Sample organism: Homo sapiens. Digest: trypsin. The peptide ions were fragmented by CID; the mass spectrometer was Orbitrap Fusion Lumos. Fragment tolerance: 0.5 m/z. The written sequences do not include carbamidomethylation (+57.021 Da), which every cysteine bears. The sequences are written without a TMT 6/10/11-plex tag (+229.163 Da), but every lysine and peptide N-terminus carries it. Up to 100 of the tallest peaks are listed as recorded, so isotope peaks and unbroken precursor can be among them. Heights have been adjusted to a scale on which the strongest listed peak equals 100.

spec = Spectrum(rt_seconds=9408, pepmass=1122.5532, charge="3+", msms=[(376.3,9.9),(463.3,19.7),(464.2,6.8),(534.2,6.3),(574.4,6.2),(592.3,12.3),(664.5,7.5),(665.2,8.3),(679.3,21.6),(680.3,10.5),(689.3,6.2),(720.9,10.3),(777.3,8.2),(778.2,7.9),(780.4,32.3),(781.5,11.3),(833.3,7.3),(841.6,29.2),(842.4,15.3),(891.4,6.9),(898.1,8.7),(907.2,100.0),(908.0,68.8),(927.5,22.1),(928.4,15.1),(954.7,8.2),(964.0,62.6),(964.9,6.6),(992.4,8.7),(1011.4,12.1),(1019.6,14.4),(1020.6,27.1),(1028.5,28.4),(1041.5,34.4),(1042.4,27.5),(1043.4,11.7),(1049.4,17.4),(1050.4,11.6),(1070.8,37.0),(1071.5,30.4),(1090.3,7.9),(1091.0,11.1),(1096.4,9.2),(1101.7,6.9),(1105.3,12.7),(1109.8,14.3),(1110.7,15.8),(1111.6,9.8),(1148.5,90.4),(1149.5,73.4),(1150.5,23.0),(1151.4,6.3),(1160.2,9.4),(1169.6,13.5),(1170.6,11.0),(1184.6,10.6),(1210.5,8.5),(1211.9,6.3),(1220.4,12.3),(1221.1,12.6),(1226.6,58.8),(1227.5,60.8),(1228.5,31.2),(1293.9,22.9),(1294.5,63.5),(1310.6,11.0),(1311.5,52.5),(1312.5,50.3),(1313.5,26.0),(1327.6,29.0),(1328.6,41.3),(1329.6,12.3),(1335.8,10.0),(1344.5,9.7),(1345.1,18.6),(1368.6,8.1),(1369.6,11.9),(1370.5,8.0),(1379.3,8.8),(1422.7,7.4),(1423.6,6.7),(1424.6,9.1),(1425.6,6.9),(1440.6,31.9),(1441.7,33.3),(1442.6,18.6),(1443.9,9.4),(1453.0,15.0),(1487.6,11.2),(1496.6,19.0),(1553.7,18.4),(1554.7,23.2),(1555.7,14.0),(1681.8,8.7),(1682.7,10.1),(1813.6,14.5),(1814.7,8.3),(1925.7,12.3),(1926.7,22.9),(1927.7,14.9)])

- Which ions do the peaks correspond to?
  376.3 y1+; 463.3 y2+; 592.3 y3+; 664.5 y10++; 679.3 y4+; 680.3 y4+ 13C; 689.3 b4+; 720.9 y11++; 777.3 y12++ or b12++; 780.4 y5+; 781.5 y5+ 13C; 841.6 b13++; 898.1 b14-H2O++ or y14-H2O++; 907.2 y14++ or b14++; 927.5 y6+; 928.4 y6+ 13C; 1028.5 y17++; 1041.5 y7+; 1042.4 y7+ 13C; 1049.4 b7+; 1050.4 b7+ 13C; 1070.8 b17++; 1109.8 y18++; 1148.5 b8+; 1149.5 b8+ 13C; 1169.6 y8+; 1170.6 y8+ 13C; 1226.6 y9+; 1293.9 b21++; 1294.5 b9-NH3+; 1310.6 y10-NH3+; 1311.5 b9+; 1312.5 b9+ 13C; 1327.6 y10+; 1368.6 b10+; 1422.7 y11-H2O+; 1440.6 y11+; 1441.7 y11+ 13C; 1553.7 y12+; 1681.8 b13+; 1682.7 b13+ 13C; 1925.7 b15+

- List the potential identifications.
  #1 QDTDSCLVYGGQQMILTGQNFTSESK, very high

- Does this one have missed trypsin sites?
  The peptide contains none.

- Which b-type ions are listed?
  b4, b7, b8, b9, b10, b13, b15, b17 and b21.